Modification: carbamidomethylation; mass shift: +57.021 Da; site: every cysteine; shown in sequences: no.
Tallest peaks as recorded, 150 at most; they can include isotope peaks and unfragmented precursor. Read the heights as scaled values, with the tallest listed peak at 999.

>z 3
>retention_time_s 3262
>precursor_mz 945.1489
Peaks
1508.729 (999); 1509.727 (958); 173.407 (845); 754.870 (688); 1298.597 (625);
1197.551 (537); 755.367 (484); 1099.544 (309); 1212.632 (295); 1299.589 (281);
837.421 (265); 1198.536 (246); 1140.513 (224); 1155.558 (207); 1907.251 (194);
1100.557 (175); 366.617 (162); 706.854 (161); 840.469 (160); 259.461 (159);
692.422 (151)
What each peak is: 837.421 y6; 1140.513 y9 +SSE; 1197.551 y10 +G; 1298.597 y11 +T; 1508.729 y13 +PI; 754.870 y13^2; 1099.544 b10; 1212.632 b11 +L; 755.367 y13^2 iso1; 1100.557 b10 iso1; 1299.589 y11 iso1; 1509.727 y13 iso1
Best hit: VDGNLDLLMQLLPITGSSEYQELER, highly likely
Modifications: none
Calculated mass: 2832.4215 Da
Error: +1.2 ppm
Matched intensity: 72%
Protein: SCP-2 sterol transfer family protein (FEAC_01520, A0A0D8FY64)
Species: Ferrimicrobium acidiphilum
Precursor neutral mass: 2832.425 Da
Order not shown by the fragments: V1-Q10, P13-I14, S17-E19, Y20-R25

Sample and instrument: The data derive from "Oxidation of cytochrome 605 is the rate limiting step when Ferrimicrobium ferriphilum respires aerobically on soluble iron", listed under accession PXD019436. This sample is of Ferrimicrobium acidiphilum DSM 19497 origin. Experimental condition: strain: DSM 19497; material: cells. Proteolysis: trypsin. Spectra from Orbitrap Fusion, fragmentation method HCD.